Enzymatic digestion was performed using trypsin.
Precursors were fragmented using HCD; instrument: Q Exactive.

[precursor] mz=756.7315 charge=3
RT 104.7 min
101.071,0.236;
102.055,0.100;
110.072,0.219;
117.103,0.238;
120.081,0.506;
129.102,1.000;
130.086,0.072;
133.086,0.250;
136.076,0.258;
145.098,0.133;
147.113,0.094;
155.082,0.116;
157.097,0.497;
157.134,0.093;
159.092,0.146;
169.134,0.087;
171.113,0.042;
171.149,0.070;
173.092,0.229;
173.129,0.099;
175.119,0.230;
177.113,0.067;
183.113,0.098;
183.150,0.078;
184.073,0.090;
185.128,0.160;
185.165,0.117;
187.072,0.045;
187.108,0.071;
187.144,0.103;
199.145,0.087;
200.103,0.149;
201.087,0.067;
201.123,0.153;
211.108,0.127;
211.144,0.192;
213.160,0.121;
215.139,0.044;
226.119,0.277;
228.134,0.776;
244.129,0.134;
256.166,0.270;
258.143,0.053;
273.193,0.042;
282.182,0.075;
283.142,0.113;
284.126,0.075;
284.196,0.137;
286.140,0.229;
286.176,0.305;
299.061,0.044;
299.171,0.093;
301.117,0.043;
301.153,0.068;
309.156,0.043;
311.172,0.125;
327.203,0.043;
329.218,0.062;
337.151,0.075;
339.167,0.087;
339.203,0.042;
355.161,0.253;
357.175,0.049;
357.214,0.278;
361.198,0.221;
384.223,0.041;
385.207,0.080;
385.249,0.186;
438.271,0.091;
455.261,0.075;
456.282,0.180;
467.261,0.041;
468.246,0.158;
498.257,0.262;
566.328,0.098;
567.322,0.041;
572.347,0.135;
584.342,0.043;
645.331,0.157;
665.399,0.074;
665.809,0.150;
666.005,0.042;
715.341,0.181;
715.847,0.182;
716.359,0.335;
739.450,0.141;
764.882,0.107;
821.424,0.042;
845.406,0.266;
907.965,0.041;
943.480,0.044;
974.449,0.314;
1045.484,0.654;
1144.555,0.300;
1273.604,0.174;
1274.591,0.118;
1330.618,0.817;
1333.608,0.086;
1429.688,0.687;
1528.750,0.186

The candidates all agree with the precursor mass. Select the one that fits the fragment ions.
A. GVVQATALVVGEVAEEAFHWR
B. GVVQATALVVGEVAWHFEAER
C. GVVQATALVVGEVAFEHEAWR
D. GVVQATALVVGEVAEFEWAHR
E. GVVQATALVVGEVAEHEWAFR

Candidate A, GVVQATALVVGEVAEEAFHWR.

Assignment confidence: high
Peak labels: 101.07 immonium Q, 102.06 immonium E, 110.07 immonium H, 120.08 immonium F, 129.10 a2, 145.10 int AT-CO, 155.08 int AT-H2O, 157.10 b2, 157.13 int AL-CO, 159.09 immonium W, 171.11 int VA, 171.15 int VV-CO, 173.09 int AT, 175.12 y1, 185.13 int AL, 185.17 int LV-CO, 187.07 int GE, 199.15 int VV, 200.10 int QA, 201.09 int AE, 213.16 int LV, 226.12 int ATA-H2O, 228.13 int VQ, 244.13 int ATA, 256.17 b3, 283.14 int QAT-H2O, 284.20 int ALV, 286.14 int VGE, 286.18 int TAL, 299.17 int VQA, 301.15 int QAT, 327.20 int VVQ, 357.18 int GEVA, 357.21 int ATAL, 361.20 y2, 384.22 b4, 385.21 int VVGE, 455.26 b5, 498.26 y3, 645.33 y4, 665.81 y11 2+, 715.34 y12 2+, 715.85 y12 2+ isotope, 716.36 y5, 764.88 y13 2+, 821.42 y14 2+, 845.41 y6, 974.45 y7, 1045.48 y8, 1144.56 y9, 1273.60 y10, 1330.62 y11, 1429.69 y12, 1528.75 y13